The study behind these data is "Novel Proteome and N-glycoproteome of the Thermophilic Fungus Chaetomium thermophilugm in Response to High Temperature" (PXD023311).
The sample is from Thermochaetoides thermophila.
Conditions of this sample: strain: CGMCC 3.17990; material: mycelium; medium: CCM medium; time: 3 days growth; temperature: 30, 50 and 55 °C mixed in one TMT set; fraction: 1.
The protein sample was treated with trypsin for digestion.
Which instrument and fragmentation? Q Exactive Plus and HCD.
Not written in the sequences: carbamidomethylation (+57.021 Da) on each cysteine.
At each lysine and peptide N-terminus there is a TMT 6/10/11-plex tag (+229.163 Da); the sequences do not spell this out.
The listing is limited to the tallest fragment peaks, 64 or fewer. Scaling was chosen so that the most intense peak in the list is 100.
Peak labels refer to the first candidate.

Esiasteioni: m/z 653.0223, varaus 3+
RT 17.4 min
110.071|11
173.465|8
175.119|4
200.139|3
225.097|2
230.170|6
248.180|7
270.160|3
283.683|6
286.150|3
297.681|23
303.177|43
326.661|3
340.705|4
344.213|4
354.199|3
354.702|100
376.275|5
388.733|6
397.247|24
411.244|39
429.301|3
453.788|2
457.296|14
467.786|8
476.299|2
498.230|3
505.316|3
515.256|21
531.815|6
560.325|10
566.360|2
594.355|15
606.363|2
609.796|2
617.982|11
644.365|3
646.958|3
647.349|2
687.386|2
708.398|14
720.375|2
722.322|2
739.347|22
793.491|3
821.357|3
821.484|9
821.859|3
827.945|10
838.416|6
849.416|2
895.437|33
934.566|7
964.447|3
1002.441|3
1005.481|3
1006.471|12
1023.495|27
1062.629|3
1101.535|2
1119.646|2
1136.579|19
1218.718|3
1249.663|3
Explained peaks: 175.119 = y1 +R, 303.177 = y2 +Q, 515.256 = y4 +PD, 326.661 = y5^2 +H, 739.347 = y6 +S, 838.416 = y7 +V, 895.437 = y8 +G, 1023.495 = y9 +Q, 1136.579 = y10 +L, 1249.663 = y11 +I, 344.213 = b1 +N, 457.296 = b2 +I, 594.355 = b3 +H, 297.681 = b3^2, 708.398 = b4 +N, 354.702 = b4^2, 821.484 = b5 +I, 411.244 = b5^2, 934.566 = b6 +L, 467.786 = b6^2, 1062.629 = b7 +Q, 531.815 = b7^2, 1119.646 = b8 +G, 560.325 = b8^2, 1218.718 = b9 +V, 827.945 = b13^2, 286.150 = y2-NH3, 498.230 = y4-NH3, 722.322 = y6-NH3, 1005.481 = y9-H2O, 1006.471 = y9-NH3, 644.365 = b10-H2O^2, 429.301 = a2, 566.360 = a3, 793.491 = a5, 647.349 = parent-NH3^3, 225.097 = int. SH, 110.071 = H immonium, 230.170 = whole tag
Proposed peptide: NIHNILQGVSHPDQR
Conf.: 0.99
Chemical formula: C81[13C]4H138N27[15N]O25 | Precursor mass error: -2.1 ppm | Matched intensity: 81% | Bond coverage: 13 of 14 | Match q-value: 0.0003 | Protein match: Trehalose synthase-like protein (CTHT_0019540, G0S338) | Location: 590-604 | Neutral mass: 1956.045 Da | Stretches of unproven order: P12-D13